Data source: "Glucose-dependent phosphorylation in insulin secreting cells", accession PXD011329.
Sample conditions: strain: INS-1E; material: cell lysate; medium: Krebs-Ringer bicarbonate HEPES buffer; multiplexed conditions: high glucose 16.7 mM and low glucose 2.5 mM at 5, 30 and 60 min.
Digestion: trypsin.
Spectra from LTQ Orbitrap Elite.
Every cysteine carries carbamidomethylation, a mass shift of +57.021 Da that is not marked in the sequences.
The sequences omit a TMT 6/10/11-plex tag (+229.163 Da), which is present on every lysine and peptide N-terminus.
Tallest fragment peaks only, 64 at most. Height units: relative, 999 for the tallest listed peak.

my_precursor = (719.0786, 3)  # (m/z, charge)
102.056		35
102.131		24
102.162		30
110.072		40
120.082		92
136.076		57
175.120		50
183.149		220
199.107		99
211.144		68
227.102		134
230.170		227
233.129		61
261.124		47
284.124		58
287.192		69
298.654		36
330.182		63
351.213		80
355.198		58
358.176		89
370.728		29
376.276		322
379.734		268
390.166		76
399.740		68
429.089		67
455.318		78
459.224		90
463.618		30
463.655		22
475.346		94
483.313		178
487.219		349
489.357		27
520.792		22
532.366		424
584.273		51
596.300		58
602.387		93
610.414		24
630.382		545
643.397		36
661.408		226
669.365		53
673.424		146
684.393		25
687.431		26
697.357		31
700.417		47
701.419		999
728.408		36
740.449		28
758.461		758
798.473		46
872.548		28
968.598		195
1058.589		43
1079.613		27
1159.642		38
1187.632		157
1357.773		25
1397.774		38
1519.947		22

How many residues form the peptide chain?
Peptide length = 16 residues.

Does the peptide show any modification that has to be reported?
None to report.

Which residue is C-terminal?
K, lysine.

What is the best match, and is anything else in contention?
GPVFAPPYEPLPEGVK
Reliability: high
Could also be: none

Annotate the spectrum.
[(701.419, "b5"), (758.461, "y5"), (630.382, "b4"), (532.366, "y3"), (487.219, "internal PPYE"), (376.276, "y1"), (379.734, "y5++"), (230.170, "intact tag"), (661.408, "y4"), (183.149, "internal PL-CO"), (968.598, "y7"), (483.313, "b3"), (1187.632, "b9"), (673.424, "a5"), (227.102, "internal EP"), (199.107, "internal EP-CO"), (475.346, "y2"), (602.387, "a4"), (120.082, "F immonium"), (358.176, "internal PPY"), (455.318, "a3"), (390.166, "internal PYE"), (287.192, "b1"), (211.144, "internal PL"), (233.129, "internal PY-CO"), (284.124, "internal PEG"), (136.076, "Y immonium"), (584.273, "internal PPYEP"), (261.124, "internal PY"), (798.473, "b6"), (1058.589, "b8"), (1397.774, "b11"), (1159.642, "a9"), (643.397, "y4-H2O"), (102.056, "E immonium"), (697.357, "internal PPYEPL"), (370.728, "y5-H2O++"), (740.449, "y5-H2O")]

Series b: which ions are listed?
b1, b3, b4, b5, b6, b8, b9 and b11.

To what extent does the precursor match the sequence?
Referenced to the computed m/z of 719.0783, the error is +0.4 ppm.

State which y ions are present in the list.
y1, y2, y3, y4, y5 and y7.

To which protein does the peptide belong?
DNA topoisomerase 1 (Top1, Q9WUL0), residues 226 to 241; number of other genes with the same peptide: 1.